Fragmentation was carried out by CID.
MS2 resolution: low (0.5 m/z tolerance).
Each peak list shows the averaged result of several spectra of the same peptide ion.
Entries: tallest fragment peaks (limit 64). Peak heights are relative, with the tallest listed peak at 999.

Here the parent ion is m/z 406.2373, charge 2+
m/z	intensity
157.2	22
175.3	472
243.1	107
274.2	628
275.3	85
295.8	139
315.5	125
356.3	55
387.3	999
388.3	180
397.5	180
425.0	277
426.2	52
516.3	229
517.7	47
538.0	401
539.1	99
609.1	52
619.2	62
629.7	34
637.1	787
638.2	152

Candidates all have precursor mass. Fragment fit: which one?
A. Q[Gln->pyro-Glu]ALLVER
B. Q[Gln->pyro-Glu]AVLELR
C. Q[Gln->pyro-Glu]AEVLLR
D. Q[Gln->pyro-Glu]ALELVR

Answer: D
b and y ion matches: 6 for A, 4 for B, 4 for C and 10 for D.

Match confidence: almost certain, 98%
Fragment ions:
m/z 157.2: y1-18
m/z 175.3: y1
m/z 274.2: y2
m/z 315.5: y5(2+)
m/z 387.3: y3
m/z 388.3: y3 isotope
m/z 397.5: precursor-18(2+)
m/z 425.0: b4
m/z 516.3: y4
m/z 619.2: b6-18
m/z 637.1: b6
m/z 638.2: b6 isotope